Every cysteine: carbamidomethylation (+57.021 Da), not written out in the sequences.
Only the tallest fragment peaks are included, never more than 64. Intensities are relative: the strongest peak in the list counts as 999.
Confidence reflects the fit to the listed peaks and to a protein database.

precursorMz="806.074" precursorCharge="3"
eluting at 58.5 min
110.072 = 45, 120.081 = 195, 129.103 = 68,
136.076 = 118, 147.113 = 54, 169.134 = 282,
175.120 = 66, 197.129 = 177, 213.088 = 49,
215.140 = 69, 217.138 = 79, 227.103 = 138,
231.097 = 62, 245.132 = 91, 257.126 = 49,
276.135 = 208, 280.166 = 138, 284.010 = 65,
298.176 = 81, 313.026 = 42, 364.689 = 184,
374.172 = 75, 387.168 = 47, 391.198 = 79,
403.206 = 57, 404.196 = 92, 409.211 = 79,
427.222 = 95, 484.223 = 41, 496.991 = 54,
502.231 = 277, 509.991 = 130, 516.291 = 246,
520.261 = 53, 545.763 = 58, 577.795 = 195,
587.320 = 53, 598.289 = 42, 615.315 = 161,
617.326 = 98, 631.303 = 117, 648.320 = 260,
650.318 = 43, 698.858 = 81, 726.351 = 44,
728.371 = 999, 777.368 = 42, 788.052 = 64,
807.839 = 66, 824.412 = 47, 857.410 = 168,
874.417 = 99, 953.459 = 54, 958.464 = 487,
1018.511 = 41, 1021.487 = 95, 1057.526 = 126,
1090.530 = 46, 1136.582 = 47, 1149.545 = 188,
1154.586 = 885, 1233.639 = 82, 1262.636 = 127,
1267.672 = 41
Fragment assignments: [(175.12, "y1 +R"), (403.21, "y3 +NN"), (516.29, "y4 +I"), (728.37, "y6 +PD"), (364.69, "y6^2+"), (857.41, "y7 +E"), (958.46, "y8 +T"), (1057.53, "y9 +V"), (1154.59, "y10 +P"), (577.80, "y10^2+"), (1267.67, "y11 +L"), (245.13, "b2 +LM"), (520.26, "b4 +FQ"), (648.32, "b5 +Q"), (874.42, "b7 +PE"), (1021.49, "b8 +F"), (1149.55, "b9 +Q"), (1262.64, "b10 +L"), (1136.58, "y10-18"), (217.14, "a2"), (169.13, "internal-PV-28"), (197.13, "internal-PV"), (213.09, "internal-PD"), (227.10, "internal-PE"), (231.10, "internal-TE"), (257.13, "internal-QQ"), (276.14, "internal-FQ"), (280.17, "internal-PVT-18"), (298.18, "internal-PVT"), (374.17, "internal-PEF"), (404.20, "internal-FQQ"), (427.22, "internal-PVTE"), (502.23, "internal-QPEF"), (615.32, "internal-PEFQL"), (120.08, "immonium F")]
Top candidate: LMFQQPEFQLPVTEPDINNR
P(correct): 0.99
Molecular formula: C108H166N28O33S
Calculated monoisotopic mass: 2415.1893 Da
Bond coverage: 14 of 19
Organism: Homo sapiens
Observed mass: 2415.200 Da
Order not fixed by the main ion series: L1-M2, F3-Q4, P6-E7, P15-D16

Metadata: The biological material was derived from Homo sapiens. The method of fragmentation was HCD.